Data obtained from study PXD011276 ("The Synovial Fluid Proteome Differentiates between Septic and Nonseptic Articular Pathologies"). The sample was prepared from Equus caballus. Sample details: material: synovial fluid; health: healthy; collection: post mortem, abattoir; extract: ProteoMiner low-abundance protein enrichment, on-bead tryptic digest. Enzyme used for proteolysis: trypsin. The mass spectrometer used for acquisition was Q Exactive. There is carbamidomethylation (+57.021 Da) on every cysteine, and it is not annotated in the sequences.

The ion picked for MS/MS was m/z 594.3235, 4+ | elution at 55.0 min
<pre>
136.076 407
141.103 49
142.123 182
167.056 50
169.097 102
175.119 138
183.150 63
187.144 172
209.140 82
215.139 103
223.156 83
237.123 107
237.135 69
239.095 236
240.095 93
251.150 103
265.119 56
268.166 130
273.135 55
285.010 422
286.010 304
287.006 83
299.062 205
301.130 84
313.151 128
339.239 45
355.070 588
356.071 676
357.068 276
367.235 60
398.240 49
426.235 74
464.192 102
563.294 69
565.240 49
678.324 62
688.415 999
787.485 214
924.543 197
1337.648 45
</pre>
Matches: {"ITYYHLSFPTNIHVPAVVFR": "90%"}
Calculated monoisotopic mass: 2373.2634 Da | Matched intensity: 42%
Explained peaks:
<pre>
136.076 407 "Imm-Y"
141.103 49 "unknown"
142.123 182 "unknown"
167.056 50 "unknown"
169.097 102 "unknown"
175.119 138 "y1+"
183.150 63 "unknown"
187.144 172 "a2+"
209.140 82 "unknown"
215.139 103 "b2+"
223.156 83 "unknown"
237.123 107 "unknown"
237.135 69 "unknown"
239.095 236 "unknown"
240.095 93 "unknown"
251.150 103 "unknown"
265.119 56 "unknown"
268.166 130 "int. VPA"
273.135 55 "unknown"
285.010 422 "unknown"
286.010 304 "unknown"
287.006 83 "unknown"
299.062 205 "unknown"
301.130 84 "unknown"
313.151 128 "int. PTN"
339.239 45 "unknown"
355.070 588 "unknown"
356.071 676 "unknown"
357.068 276 "unknown"
367.235 60 "int. VPAV"
398.240 49 "unknown"
426.235 74 "int. PTNI"
464.192 102 "int. YYH"
563.294 69 "int. PTNIH"
565.240 49 "int. TYYH"
678.324 62 "b5+"
688.415 999 "y6+"
787.485 214 "y7+"
924.543 197 "y8+"
1337.648 45 "b11+"
</pre>